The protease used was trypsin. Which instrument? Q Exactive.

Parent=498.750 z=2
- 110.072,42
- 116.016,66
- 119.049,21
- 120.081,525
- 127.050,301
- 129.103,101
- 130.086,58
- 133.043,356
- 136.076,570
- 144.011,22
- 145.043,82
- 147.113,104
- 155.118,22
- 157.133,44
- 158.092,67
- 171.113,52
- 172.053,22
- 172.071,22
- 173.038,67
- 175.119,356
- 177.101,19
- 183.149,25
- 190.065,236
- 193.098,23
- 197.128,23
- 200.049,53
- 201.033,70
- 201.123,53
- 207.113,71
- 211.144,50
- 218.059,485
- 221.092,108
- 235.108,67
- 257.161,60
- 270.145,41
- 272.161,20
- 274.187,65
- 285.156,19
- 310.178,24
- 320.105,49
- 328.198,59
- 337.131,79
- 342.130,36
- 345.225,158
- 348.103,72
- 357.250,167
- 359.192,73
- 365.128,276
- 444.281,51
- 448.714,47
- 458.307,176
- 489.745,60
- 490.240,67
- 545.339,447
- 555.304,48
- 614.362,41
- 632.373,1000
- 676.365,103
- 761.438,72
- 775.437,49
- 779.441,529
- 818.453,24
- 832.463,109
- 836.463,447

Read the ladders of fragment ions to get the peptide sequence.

Precursor m/z 498.750 at 2+ works out to 995.485 Da neutral mass.

y ladder from the C-terminus, baseline water + proton = 19.018:
y1 175.119: +156.101 = R
y2 274.187: +99.068 = V
y3 345.225: +71.038 = A
y4 458.307: +113.082 = L/I
y5 545.339: +87.032 = S
y6 632.373: +87.034 = S
y7 779.441: +147.068 = F
y8 836.463: +57.022 = G
Interval from the last y ion to the full peptide (MH+): 160.03 = C(+57.02)

b series, N-terminal residue first, counted from a proton (1.007):
b2 218.059: +217.052 = a gap that could be C(+57.02) + G
b3 365.128: +147.069 = F

C[+57.0215]GFSSLAVR, calculated mass 995.486 Da, is the peptide that was matched. These steps cannot tell L from I.

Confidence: 0.99
Peaks accounted for: [(120.081, "imm F"), (133.043, "a(1)"), (158.092, "y(1)-NH3"), (171.113, "AV internal"), (175.119, "y(1)"), (190.065, "a(2)"), (200.049, "b(2)-H2O"), (201.123, "SL internal"), (207.113, "FS-CO internal"), (218.059, "b(2)"), (235.108, "FS internal"), (257.161, "y(2)-NH3"), (272.161, "SLA internal"), (274.187, "y(2)"), (328.198, "y(3)-NH3"), (337.131, "a(3)"), (345.225, "y(3)"), (359.192, "SSLA internal"), (365.128, "b(3)"), (458.307, "y(4)"), (489.745, "prec-H2O^2"), (490.240, "prec-NH3^2"), (545.339, "y(5)"), (614.362, "y(6)-H2O"), (632.373, "y(6)"), (779.441, "y(7)"), (818.453, "y(8)-H2O"), (836.463, "y(8)")]